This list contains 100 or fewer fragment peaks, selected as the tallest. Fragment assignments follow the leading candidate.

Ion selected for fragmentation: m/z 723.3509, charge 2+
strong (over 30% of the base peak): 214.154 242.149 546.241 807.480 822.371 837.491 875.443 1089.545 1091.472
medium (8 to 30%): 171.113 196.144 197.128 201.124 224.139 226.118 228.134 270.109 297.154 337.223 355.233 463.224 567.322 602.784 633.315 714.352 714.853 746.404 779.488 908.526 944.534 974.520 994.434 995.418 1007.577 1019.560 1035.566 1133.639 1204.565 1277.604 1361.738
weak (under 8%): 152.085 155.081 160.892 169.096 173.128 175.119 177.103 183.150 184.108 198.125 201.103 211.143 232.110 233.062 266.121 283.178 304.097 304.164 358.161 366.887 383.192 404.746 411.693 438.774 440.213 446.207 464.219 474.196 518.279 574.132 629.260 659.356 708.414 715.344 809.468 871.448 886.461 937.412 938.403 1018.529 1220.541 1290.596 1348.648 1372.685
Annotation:
internal PG: 155.08
y1: 175.12
internal LP-CO: 183.15
internal LP: 211.14
a2: 214.15
b2-H2O: 224.14
b2: 242.15
internal PGD: 270.11
b3-H2O: 337.22
b3: 355.23
internal LPGD: 383.19
y7 2+: 411.69
y4-NH3: 446.21
y4: 463.22
internal PFDN: 474.20
y10 2+: 546.24
y11 2+: 602.78
internal PGDPFD: 629.26
precursor-H2O 2+: 714.35
precursor-NH3 2+: 714.85
y7: 822.37
y8: 937.41
y9: 994.43
y10: 1091.47
y11: 1204.57
Candidate peptides:
- QILPGDPFDNSSR | secure
Modifications: none; Molecular formula: C62H96N18O22; Monoisotopic mass: 1444.6947 Da; Intensity explained: 45%; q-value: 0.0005; Termini: one end was not made by the enzyme; Order not shown by the fragments: Q1-I2, P7-D9, N10-S12

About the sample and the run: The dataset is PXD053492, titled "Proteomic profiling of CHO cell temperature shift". The sample comes from Cricetulus griseus. The sample was digested using trypsin. Mass spectrometer Orbitrap Eclipse, fragmentation HCD.